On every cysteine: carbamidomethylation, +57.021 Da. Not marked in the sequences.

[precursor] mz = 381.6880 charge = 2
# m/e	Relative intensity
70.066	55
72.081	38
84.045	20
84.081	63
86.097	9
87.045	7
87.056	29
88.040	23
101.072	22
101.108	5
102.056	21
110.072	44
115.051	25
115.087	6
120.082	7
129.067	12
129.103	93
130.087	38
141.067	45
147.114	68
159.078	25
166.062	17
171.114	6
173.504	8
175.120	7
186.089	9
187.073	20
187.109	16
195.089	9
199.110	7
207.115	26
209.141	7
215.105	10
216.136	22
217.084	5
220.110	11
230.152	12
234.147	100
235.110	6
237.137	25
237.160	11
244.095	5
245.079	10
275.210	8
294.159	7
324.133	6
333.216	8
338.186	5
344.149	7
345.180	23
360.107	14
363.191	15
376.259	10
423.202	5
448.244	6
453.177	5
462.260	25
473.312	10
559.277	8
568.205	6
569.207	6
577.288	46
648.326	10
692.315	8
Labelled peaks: {"y1 +K": 147.114, "y2 +S": 234.147, "y3 +E": 363.191, "y4 +V": 462.260, "y5 +D": 577.288, "y6 +A": 648.326, "b2 +GG": 115.051, "b3 +A": 186.089, "y1-H2O": 129.103, "y1-NH3": 130.087, "y2-H2O": 216.136, "y3-H2O": 345.180, "y5-H2O": 559.277, "a2": 87.056, "int(GAD)": 244.095, "int(DVE)": 344.149, "immonium V": 72.081, "immonium E-H2O": 84.045, "immonium K-NH3": 84.081, "immonium D": 88.040, "immonium K": 101.108, "immonium E": 102.056}
Leading candidate: GGADVESK [0.99]
Modified residues: none
Monoisotopic mass: 761.3555 Da
Intensity explained: 56%
Bonds covered: 6 of 7
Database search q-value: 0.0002
Protein match: Cell wall mannoprotein PST1 (PST1, Q12355)
Protein positions: 319-326
Order not fixed by the main ion series: none

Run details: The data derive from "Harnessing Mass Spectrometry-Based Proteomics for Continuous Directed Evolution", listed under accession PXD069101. organism=Saccharomyces cerevisiae. Protein cleavage by trypsin. Fragmentation type: HCD.